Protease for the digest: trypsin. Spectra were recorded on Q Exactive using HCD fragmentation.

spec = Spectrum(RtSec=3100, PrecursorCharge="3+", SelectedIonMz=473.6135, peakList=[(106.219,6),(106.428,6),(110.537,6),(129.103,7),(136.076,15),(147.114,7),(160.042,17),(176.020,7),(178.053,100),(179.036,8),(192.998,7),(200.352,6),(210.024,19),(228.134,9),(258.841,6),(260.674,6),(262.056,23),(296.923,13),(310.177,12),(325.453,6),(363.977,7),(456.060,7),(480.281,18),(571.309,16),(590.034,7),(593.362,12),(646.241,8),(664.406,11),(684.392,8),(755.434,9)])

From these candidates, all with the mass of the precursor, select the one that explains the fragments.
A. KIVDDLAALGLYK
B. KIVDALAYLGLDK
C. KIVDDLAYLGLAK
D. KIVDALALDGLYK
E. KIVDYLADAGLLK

It is A, KIVDDLAALGLYK. Matching b and y ions: 8 for A, 1 for B, 5 for C, 3 for D and 2 for E.

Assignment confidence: almost certain
What each peak is:
129.103	y1-H2O
136.076	Y immonium
147.114	y1
310.177	y2
480.281	y4
571.309	b5
593.362	y5
664.406	y6
684.392	b6
755.434	b7